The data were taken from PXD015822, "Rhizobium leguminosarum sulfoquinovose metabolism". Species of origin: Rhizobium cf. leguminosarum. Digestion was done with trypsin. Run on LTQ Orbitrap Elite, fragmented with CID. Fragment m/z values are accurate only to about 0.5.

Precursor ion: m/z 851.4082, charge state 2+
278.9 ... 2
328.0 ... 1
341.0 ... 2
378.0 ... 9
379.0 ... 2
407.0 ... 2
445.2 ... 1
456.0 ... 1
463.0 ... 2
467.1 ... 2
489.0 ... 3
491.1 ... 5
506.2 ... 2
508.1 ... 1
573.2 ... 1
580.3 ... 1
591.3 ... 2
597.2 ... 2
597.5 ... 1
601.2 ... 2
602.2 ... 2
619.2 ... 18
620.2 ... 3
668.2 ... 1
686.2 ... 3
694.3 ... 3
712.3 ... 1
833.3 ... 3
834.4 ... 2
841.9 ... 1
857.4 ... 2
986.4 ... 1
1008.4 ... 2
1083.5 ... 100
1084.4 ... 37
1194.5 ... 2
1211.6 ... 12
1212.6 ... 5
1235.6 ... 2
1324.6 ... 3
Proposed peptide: YDVLQPEYNLYER [secure]
PTMs: none
Formula: C78H112N18O25
Monoisotopic mass: 1700.8046 Da
Intensity explained: 84%
Bond coverage: 7 of 12
Peak identities: 378.0 (b3), 379.0 (b3+i), 467.1 (y3), 491.1 (b4), 580.3 (y4), 601.2 (b5-H2O), 619.2 (b5), 620.2 (b5+i), 694.3 (y5), 857.4 (y6), 1008.4 (b8), 1083.5 (y8), 1084.4 (y8+i), 1211.6 (y9), 1212.6 (y9+i), 1235.6 (b10), 1324.6 (y10)